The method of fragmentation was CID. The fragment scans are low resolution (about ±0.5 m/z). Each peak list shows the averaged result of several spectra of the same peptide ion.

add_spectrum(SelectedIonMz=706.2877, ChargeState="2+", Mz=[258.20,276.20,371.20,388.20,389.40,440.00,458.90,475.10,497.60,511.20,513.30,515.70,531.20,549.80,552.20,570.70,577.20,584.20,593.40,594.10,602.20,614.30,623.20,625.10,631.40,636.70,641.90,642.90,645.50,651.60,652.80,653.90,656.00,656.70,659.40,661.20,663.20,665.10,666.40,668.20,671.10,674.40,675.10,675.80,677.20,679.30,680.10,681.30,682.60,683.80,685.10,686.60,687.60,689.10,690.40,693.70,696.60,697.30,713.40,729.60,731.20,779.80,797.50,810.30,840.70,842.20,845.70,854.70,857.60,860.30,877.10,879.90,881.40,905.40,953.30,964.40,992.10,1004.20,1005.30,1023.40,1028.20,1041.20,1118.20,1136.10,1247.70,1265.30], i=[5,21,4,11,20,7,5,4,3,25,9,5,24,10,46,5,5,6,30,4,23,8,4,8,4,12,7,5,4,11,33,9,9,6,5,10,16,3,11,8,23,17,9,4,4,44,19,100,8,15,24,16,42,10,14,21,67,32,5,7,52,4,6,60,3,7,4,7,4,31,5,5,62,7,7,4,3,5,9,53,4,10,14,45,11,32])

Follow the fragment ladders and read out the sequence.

The neutral mass of the precursor (m/z 706.2877, 2+) is 1410.561 Da.

y series, read from the C-terminus, starting from water plus a proton (19.018):
y2 276.20: +257.18 = a gap that may be A + W, or E + K/Q, or R + T (this step gives no order)
y3 389.40: +113.20 = L/I
y4 552.20: +162.80 = Y
y5 681.30: +129.10 = E
y6 810.30: +129.00 = E
y7 881.40: +71.10 = A
y? 1041.20: +159.80 = a gap that may be C + G (this step gives no order)
MH+ exceeds the last y ion by 370.37, corresponding to an unread stretch

The b ladder begins at 1.007 (a proton) and is read from the N-terminus:
b? 531.20: +530.19 = an unread stretch
b? 602.20: +71.00 = A
b? 731.20: +129.00 = E
b? 860.30: +129.10 = E
b? 1023.40: +163.10 = Y
b? 1265.30: +241.90 = a gap that may be E + L/I, or K/Q + N (this step gives no order)
MH+ minus water minus the last b ion: 128.26 = K/Q

Given the precursor mass, the b ion at 1265.30 and the y ion at 276.20 break bonds that are 128.92 apart: E

Reading, N- to C-terminus: [gap 370.37][gap 159.80]AEEYLE(K/Q) (unresolved stretches are given as masses). Read L as L or I.

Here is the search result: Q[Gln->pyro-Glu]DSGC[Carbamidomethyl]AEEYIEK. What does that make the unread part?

Q[Gln->pyro-Glu]DSG accounts for the 370.37 gap (calc. 370.112).
C[Carbamidomethyl] accounts for the 159.80 gap (calc. 160.031).
Total: 1410.561 Da calculated, 1410.561 Da from the precursor.

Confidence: secure, 99%
Fragment assignments:
258.20	y2-H2O
276.20	y2
389.40	y3
513.30	b5-H2O
531.20	b5
549.80	y9^2
552.20	y4
584.20	b6-H2O
593.40	y10^2
602.20	b6
681.30	y5
697.30	precursor-H2O^2
731.20	b7
810.30	y6
842.20	b8-H2O
860.30	b8
881.40	y7
1005.30	b9-H2O
1023.40	b9
1041.20	y8
1265.30	b11